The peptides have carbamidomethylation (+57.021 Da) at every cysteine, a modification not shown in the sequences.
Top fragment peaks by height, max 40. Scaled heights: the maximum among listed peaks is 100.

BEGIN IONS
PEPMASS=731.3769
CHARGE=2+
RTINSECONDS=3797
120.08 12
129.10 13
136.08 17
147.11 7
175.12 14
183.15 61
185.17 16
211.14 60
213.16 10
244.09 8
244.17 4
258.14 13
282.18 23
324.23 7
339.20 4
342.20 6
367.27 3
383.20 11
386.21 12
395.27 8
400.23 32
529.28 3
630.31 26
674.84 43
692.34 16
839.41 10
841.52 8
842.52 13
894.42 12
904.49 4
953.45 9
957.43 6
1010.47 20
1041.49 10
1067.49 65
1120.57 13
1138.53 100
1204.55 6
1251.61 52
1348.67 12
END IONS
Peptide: IPLAGGNFYEPQR
Probability: 99%
Also possible: none close
Mods: none | Formula: C67H100N18O19 | Calculated monoisotopic mass: 1460.7412 Da | Intensity explained: 76% | Cleavages seen: 11 of 12 | Precursor neutral mass: 1460.739 Da | Stretches of unproven order: P11-Q12
Peak identities: 175.12 y1; 400.23 y3; 529.28 y4; 692.34 y5; 839.41 y6; 953.45 y7; 1010.47 y8; 1067.49 y9; 1138.53 y10; 1251.61 y11; 1348.67 y12; 674.84 y12^2; 211.14 b2; 324.23 b3; 395.27 b4; 383.20 y3-NH3; 183.15 a2; 367.27 a4; 282.18 internal-PLA; 339.20 internal-PLAG; 120.08 Imm-F; 136.08 Imm-Y
Probably mixed in: SGIYFYTPEQEK, 2+, precursor 731.35. Ions: 147.11 y1; 258.14 b3; 630.31 y5; 894.42 y7; 1041.49 y8; 1204.55 y9

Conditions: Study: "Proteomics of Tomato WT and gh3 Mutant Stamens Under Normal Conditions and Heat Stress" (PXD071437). The specimen is from Solanum lycopersicum. Conditions of this sample: strain: Micro-Tom; material: stamens from 10 mm floral buds. The digesting enzyme was trypsin. Spectra from Q Exactive.